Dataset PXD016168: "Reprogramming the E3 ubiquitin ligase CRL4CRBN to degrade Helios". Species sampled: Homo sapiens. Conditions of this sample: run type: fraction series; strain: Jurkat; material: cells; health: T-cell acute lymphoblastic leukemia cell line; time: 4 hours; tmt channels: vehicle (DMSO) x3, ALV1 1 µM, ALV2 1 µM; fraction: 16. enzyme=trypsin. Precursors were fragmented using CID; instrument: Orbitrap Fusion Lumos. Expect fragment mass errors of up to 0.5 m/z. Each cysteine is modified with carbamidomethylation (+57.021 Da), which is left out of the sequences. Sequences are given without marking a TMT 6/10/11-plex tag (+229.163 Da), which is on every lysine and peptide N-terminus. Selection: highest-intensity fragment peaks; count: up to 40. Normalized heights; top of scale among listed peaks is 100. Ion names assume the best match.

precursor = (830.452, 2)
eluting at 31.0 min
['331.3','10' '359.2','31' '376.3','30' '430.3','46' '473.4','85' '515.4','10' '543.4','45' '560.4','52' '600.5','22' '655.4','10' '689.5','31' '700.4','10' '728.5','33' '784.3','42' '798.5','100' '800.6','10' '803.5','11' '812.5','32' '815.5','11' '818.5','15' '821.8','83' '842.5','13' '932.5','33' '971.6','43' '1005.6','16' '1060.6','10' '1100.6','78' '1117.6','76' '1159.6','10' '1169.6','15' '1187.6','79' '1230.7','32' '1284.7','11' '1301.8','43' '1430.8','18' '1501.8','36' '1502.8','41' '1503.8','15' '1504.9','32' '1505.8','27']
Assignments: 376.3 (y1 +K), 473.4 (y2 +P), 560.4 (y3 +S), 689.5 (y4 +E), 818.5 (y5 +E), 932.5 (y6 +N), 1060.6 (y7 +Q), 1117.6 (y8 +G), 1230.7 (y9 +L), 1301.8 (y10 +A), 359.2 (b1 +E), 430.3 (b2 +A), 543.4 (b3 +L), 600.5 (b4 +G), 728.5 (b5 +Q), 842.5 (b6 +N), 971.6 (b7 +E), 1100.6 (b8 +E), 1187.6 (b9 +S), 1284.7 (b10 +P), 800.6 (y5-H2O), 1169.6 (b9-H2O), 331.3 (a1), 515.4 (a3), 700.4 (a5), 1159.6 (a9), 821.8 (prec-H2O 2+)
Call: EALGQNEESPK
Confidence in the match: 99%
Mods: only the fixed ones; Bond coverage: 10 of 10; From protein: tRNA endonuclease ANKZF1 (ANKZF1, Q9H8Y5); Location: 390-400; Organism: Homo sapiens; Precursor neutral mass: 1658.889 Da; Residues the ladder does not order: none